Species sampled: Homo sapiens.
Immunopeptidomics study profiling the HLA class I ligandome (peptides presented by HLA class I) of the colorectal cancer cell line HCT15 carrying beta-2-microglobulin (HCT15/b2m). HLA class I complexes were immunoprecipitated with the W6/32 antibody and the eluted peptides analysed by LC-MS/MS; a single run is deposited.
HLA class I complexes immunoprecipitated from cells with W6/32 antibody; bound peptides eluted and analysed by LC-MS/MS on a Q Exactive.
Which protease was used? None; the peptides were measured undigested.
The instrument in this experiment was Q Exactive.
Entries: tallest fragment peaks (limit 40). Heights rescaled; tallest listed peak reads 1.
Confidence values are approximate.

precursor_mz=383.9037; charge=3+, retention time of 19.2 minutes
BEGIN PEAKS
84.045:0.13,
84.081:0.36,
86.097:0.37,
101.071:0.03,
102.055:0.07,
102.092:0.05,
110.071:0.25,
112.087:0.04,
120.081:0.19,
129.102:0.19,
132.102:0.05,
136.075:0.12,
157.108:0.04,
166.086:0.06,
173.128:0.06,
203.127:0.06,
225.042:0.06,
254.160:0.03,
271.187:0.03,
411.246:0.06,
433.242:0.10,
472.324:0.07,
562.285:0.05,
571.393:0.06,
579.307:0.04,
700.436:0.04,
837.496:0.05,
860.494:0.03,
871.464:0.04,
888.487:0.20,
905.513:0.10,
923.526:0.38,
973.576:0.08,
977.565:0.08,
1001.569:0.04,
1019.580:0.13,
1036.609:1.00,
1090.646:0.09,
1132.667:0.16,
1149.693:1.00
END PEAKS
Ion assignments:
1149.693 → prec
86.097 → L/I immonium
110.071 → H immonium
888.487 → b7-NH3
84.045 → E-H2O immonium
905.513 → b7
433.242 → b3-NH3
102.055 → E immonium
472.324 → y4
571.393 → y5
132.102 → y1
562.285 → b4-NH3
837.496 → y7
1001.569 → b8-NH3
157.108 → b2^2+
579.307 → b4
700.436 → y6
112.087 → R-NH3 immonium
Assignment: RRHEVARLL (confidence 0.99)
Formula: C49H88N20O12 | Mass error: +0.2 ppm | Intensity explained: 45% | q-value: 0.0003 | Observed mass: 1148.689 Da | Order not shown by the fragments: A6-R7